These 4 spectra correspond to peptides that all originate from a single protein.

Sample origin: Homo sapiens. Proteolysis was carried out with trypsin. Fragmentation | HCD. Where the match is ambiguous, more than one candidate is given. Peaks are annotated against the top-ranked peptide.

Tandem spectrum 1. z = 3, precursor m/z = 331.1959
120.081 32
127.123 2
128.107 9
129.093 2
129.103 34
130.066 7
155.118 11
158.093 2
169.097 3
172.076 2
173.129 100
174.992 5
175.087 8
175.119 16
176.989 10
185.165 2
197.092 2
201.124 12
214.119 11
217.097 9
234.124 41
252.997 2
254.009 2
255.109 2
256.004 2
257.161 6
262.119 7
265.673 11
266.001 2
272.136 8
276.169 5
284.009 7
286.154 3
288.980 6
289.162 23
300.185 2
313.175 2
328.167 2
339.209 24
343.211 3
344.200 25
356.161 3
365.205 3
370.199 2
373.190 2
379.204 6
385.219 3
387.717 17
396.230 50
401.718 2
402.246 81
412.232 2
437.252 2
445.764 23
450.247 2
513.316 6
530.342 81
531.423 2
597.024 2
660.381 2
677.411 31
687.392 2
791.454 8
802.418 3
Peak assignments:
175.119	y(1) +R
289.162	y(2) +N
402.246	y(3) +I
530.342	y(4) +K
265.673	y(4) 2+
677.411	y(5) +F
339.209	y(5) 2+
791.454	y(6) +N
396.230	y(6) 2+
445.764	y(7) 2+ +V
201.124	b(2) +TV
158.093	y(1)-NH3
272.136	y(2)-NH3
385.219	y(3)-NH3
513.316	y(4)-NH3
257.161	y(4)-NH3 2+
660.381	y(5)-NH3
387.717	y(6)-NH3 2+
437.252	y(7)-NH3 2+
173.129	a(2)
214.119	internal VN
234.124	internal NF-CO
262.119	internal NF
276.169	internal FK
120.081	imm. F
Possible identities:
#1 TVNFKINR - firm

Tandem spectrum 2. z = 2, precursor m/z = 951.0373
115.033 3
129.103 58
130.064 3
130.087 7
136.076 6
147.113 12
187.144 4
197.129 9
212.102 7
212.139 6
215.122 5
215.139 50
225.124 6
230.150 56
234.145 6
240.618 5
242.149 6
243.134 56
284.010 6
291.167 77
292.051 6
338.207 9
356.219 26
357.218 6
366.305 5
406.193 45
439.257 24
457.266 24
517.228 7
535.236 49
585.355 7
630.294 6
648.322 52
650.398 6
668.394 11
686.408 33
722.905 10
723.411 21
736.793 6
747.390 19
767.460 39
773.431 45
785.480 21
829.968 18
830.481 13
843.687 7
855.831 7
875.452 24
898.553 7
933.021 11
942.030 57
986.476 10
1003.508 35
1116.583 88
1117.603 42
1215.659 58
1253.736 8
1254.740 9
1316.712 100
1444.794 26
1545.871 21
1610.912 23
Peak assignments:
147.113	y(1) +K
234.145	y(2) +S
291.167	y(3) +G
406.193	y(4) +D
535.236	y(5) +E
648.322	y(6) +I
747.390	y(7) +V
875.452	y(8) +Q
1003.508	y(9) +Q
1116.583	y(10) +L
1215.659	y(11) +V
1316.712	y(12) +T
1444.794	y(13) +K
722.905	y(13) 2+
1545.871	y(14) +T
773.431	y(14) 2+
829.968	y(15) 2+ +L
243.134	b(2) +EL
356.219	b(3) +L
457.266	b(4) +T
585.355	b(5) +K
686.408	b(6) +T
785.480	b(7) +V
898.553	b(8) +L
1253.736	b(11) +QQV
1610.912	b(14) +IED
129.103	y(1)-H2O
130.087	y(1)-NH3
517.228	y(5)-H2O
986.476	y(9)-NH3
225.124	b(2)-H2O
338.207	b(3)-H2O
439.257	b(4)-H2O
668.394	b(6)-H2O
767.460	b(7)-H2O
215.139	a(2)
942.030	parent-H2O 2+
212.139	internal TK-H2O
230.150	internal TK
242.149	internal LQ
1254.740	b(11) iso1
Possible identities:
#1 ELLTKTVLQQVIEDGSK - firm

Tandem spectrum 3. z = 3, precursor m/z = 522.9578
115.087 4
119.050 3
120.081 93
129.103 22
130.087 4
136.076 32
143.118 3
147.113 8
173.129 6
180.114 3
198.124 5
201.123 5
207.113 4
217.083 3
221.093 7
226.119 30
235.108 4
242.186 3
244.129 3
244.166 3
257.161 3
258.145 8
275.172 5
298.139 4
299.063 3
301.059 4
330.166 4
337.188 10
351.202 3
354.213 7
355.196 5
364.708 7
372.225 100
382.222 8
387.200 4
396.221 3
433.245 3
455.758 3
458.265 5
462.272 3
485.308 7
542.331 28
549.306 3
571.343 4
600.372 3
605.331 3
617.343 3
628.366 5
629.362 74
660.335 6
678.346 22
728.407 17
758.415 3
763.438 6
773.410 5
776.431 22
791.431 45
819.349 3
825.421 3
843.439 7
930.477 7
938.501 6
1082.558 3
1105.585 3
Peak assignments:
147.113	y(1) +K
275.172	y(2) +Q
372.225	y(3) +P
485.308	y(4) +L
542.331	y(5) +G
629.362	y(6) +S
776.431	y(7) +F
1105.585	y(10) +SEL
617.343	y(11) 2+ +K
221.093	b(2) +YG
462.272	b(4) +LK
549.306	b(5) +S
678.346	b(6) +E
791.431	b(7) +L
396.221	b(7) 2+
938.501	b(8) +F
1082.558	b(10) +SG
129.103	y(1)-H2O
130.087	y(1)-NH3
257.161	y(2)-H2O
258.145	y(2)-NH3
354.213	y(3)-H2O
355.196	y(3)-NH3
758.415	y(7)-H2O
660.335	b(6)-H2O
763.438	a(7)
198.124	internal PQ-CO
207.113	internal FS-CO
217.083	internal SE
226.119	internal PQ
235.108	internal FS
242.186	internal LK
330.166	internal SEL
458.265	internal LKSE
120.081	imm. F
136.076	imm. Y
Possible identities:
#1 YGLKSELFSGLPQK - firm

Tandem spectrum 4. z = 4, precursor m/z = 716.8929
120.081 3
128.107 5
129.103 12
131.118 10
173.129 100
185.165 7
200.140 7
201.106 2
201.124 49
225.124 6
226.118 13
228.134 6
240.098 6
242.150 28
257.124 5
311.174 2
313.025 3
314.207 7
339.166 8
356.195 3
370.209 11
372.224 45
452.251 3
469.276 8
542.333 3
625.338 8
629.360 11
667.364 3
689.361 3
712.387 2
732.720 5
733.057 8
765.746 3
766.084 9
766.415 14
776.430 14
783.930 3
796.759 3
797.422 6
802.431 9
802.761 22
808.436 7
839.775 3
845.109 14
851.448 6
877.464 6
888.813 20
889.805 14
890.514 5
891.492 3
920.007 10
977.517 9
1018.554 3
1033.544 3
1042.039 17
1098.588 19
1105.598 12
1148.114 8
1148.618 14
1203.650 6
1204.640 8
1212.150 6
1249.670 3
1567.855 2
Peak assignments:
372.224	y(3) +PQK
542.333	y(5) +GL
629.360	y(6) +S
776.430	y(7) +F
1018.554	y(9) +EL
1105.598	y(10) +S
783.930	y(14) 2+
891.492	y(16) 2+ +SK
920.007	y(17) 2+ +G
977.517	y(18) 2+ +D
1042.039	y(19) 2+ +E
1098.588	y(20) 2+ +I
732.720	y(20) 3+
1148.114	y(21) 2+ +V
765.746	y(21) 3+
1212.150	y(22) 2+ +Q
808.436	y(22) 3+
888.813	y(24) 3+ +LQ
201.124	b(2) +TV
314.207	b(3) +L
129.103	y(1)-H2O
173.129	a(2)
712.387	parent-H2O 4+
200.140	internal QV-CO
226.118	internal PQ
228.134	internal QV
242.150	internal LQ
257.124	internal QQ
356.195	internal QQV
370.209	internal LQQ
469.276	internal VLQQ
120.081	imm. F
733.057	y(20) 3+ iso1
1148.618	y(21) 2+ iso1
Possible identities:
#1 TVLQQVIEDGSKYGLKSELFSGLPQK - firm

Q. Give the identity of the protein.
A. Probable arginine--tRNA ligase, mitochondrial (RARS2, Q5T160).

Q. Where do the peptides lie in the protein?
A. TVNFKINR (87-94), ELLTKTVLQQVIEDGSK (95-111), TVLQQVIEDGSKYGLKSELFSGLPQK (100-125), YGLKSELFSGLPQK (112-125).

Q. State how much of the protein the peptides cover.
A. Together they cover 39 out of 578 residues (7%).